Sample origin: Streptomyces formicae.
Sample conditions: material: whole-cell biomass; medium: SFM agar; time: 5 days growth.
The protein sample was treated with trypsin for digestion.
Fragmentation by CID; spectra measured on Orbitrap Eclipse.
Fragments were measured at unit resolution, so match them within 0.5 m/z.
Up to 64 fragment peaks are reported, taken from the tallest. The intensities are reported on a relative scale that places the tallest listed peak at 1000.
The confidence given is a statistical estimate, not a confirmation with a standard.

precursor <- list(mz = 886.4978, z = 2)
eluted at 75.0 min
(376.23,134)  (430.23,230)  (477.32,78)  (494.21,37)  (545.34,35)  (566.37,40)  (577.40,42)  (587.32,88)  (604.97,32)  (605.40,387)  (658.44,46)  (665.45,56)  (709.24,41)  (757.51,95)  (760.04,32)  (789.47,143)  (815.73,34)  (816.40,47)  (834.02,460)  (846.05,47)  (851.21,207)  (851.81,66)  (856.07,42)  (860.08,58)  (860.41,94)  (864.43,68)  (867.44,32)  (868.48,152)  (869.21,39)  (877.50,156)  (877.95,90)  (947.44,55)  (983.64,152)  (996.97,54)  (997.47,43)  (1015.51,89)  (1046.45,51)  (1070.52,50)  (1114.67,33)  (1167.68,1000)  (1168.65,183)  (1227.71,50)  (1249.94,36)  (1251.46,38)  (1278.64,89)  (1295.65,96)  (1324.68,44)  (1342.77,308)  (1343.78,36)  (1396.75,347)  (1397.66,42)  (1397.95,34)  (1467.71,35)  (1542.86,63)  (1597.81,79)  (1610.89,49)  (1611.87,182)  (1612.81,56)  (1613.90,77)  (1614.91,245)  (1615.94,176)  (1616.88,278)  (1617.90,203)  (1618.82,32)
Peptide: (tmtpro)-ATQPSPEVLDALAR
Confidence: 99%
Mods: a TMTpro tag on the N-terminus; Precursor error: +0.6 ppm; Explained intensity: 57%; Protein: Putative DNA-binding protein (KY5_4189, A0A291QCI6); Location: 78-91; Taxon: Streptomyces formicae; Measured neutral mass: 1770.981 Da; Residues the ladder does not order: P6-E7, A11-A13
Fragment assignments:
430.23,y4
545.34,y5
658.44,y6
757.51,y7
983.64,y9
1070.52,y10
1167.68,y11
1295.65,y12
1396.75,y13
376.23,b1
477.32,b2
605.40,b3
789.47,b5
1015.51,b7
1114.67,b8
1227.71,b9
1342.77,b10
1597.81,b13
1278.64,y12-NH3
587.32,b3-H2O
997.47,b7-H2O
1324.68,b10-H2O
577.40,a3
868.48,b6-H2O or y8-H2O
877.50,parent-H2O²⁺
1168.65,y11 iso1
1343.78,b10 iso1
1397.66,y13 iso1